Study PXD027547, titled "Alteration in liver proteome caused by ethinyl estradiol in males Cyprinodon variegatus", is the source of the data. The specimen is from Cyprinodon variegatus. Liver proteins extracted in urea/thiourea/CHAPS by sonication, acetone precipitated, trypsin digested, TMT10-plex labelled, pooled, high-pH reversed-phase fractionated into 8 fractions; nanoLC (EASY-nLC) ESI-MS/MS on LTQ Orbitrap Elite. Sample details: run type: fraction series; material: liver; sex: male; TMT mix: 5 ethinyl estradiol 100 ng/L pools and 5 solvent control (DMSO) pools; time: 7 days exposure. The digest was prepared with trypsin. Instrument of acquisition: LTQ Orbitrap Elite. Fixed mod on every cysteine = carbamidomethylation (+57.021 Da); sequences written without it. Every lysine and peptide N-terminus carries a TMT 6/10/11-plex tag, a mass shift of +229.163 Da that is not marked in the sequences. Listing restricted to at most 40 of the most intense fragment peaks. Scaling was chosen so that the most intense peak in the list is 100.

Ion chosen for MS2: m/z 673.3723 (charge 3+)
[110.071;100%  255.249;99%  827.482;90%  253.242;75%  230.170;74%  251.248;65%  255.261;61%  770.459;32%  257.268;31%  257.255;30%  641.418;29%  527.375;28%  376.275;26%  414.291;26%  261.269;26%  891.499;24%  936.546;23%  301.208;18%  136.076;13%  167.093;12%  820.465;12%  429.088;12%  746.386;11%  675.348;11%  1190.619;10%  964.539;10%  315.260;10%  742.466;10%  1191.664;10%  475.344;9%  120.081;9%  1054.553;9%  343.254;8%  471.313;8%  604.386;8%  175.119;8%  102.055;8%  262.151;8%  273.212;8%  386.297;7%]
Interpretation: ALLNEGHYASEEVK
Estimated confidence: 0.99
Modifications: only the fixed ones
Theoretical neutral mass: 2017.0886 Da
Precursor error: +3.2 ppm
Explained intensity: 53%
Bonds covered: 12 of 13
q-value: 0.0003
Precursor neutral mass: 2017.095 Da
Marked peaks:
ion	m/z
imm. E	102.055
imm. H	110.071
imm. Y	136.076
whole tag	230.170
a1	273.212
b1	301.208
y1	376.275
a2	386.297
b2	414.291
y2	475.344
b3	527.375
y3	604.386
b4	641.418
a5	742.466
b5	770.459
y5	820.465
b6	827.482
y6	891.499
a7	936.546
b7	964.539
y7	1054.553